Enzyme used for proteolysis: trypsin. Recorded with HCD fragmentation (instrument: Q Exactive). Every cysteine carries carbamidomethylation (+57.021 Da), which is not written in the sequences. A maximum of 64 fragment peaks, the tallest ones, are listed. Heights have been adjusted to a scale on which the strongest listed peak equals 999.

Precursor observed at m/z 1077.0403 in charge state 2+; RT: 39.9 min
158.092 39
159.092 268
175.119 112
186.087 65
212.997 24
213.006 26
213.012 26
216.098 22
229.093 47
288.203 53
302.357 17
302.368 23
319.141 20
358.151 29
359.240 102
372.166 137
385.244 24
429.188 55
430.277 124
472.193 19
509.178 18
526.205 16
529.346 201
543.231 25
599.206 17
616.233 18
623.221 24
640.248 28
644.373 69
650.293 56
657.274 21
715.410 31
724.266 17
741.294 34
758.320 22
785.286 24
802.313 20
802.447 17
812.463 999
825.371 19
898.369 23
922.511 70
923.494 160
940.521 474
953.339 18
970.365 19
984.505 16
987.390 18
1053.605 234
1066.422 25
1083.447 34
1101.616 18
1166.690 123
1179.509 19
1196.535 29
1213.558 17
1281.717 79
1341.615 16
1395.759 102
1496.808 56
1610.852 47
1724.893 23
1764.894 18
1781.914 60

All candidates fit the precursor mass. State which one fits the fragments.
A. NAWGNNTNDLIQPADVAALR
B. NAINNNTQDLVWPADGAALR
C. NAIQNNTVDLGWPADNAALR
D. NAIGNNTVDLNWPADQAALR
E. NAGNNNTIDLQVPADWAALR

A; NAWGNNTNDLIQPADVAALR. The number of matched b and y ions is 27 for A, 6 for B, 6 for C, 6 for D and 6 for E.

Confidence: almost certain
Peak labels: 812.463: y8 | 940.521: y9 | 159.092: immonium W | 1053.605: y10 | 529.346: y5 | 923.494: y9-NH3 | 372.166: b3 | 430.277: y4 | 1166.690: y11 | 175.119: y1 | 359.240: y3 | 1395.759: y13 | 1281.717: y12 | 922.511: y9-H2O | 644.373: y6 | 186.087: b2 | 1781.914: y17 | 1496.808: y14 | 429.188: b4 | 288.203: y2 | 229.093: int NN | 1610.852: y15 | 158.092: a2 | 741.294: b7-NH3 | 1083.447: b10-NH3 | 715.410: y7 | 358.151: int WGN | 1196.535: b11-NH3 | 640.248: b6-NH3 | 543.231: b5 | 1724.893: y16 | 758.320: b7 | 216.098: int NT | 657.274: b6 | 472.193: int WGNN | 970.365: b9-NH3 | 1764.894: y17-NH3 | 987.390: b9 | 1213.558: b11 | 984.505: y18 2+ | 1341.615: b12 | 526.205: b5-NH3